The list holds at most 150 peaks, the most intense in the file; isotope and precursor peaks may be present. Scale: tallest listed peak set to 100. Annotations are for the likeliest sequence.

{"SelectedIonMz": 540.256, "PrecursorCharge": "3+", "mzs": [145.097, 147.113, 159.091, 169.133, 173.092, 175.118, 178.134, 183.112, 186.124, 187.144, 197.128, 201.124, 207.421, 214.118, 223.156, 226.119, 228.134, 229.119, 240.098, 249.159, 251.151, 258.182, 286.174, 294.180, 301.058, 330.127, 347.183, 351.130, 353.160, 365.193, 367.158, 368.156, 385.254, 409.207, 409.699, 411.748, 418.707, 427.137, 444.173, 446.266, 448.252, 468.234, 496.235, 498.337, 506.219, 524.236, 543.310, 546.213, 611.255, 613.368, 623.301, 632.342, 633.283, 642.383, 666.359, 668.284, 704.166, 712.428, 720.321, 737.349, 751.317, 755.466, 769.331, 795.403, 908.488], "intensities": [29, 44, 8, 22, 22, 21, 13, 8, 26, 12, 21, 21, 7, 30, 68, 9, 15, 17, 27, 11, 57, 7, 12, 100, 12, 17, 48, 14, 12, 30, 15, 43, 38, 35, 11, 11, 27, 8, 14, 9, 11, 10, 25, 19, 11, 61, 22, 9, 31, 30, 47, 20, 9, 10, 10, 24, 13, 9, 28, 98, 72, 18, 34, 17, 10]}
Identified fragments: y1+ +K = 147.113, y2+ +F = 294.180, y3+ +D = 409.207, y4+ +D = 524.236, y5+ +V = 623.301, y6+ +N = 737.349, b2+ +HI = 251.151, b3+ +N = 365.193, b4+ +M = 496.235, b5+ +D = 611.255, b6+ +G = 668.284, b7+ +T = 769.331, y4-H2O+ = 506.219, y6-NH3+ = 720.321, b3-H2O+ = 347.183, b7-H2O+ = 751.317, a2+ = 223.156, internal-NV-CO = 186.124, internal-NV = 214.118, internal-IN = 228.134, internal-VDD = 330.127, internal-NVDD = 444.173
Sequences that fit:
- HINMDGTINVDDFK (confidence 99%)
Mods: none
Molecular formula: C69H107N19O24S
Intensity explained: 57%
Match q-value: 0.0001
Protein: U5 small nuclear ribonucleoprotein 200 kDa helicase (SNRNP200, O75643)
Position in protein: 524-537
Observed mass: 1617.746 Da
Residues whose order the peaks leave open: H1-I2

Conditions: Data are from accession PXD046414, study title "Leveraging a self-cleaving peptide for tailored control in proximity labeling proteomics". The sample originates from Homo sapiens. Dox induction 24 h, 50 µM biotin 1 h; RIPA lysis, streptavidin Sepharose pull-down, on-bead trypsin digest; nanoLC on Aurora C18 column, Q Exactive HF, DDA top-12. Experimental condition: material: cells; extract: streptavidin pull-down of biotinylated proteins. Proteins were cut into peptides with trypsin. The instrument used was Q Exactive HF. Fragment peaks have been charge-reduced to 1+ wherever their charge could be determined.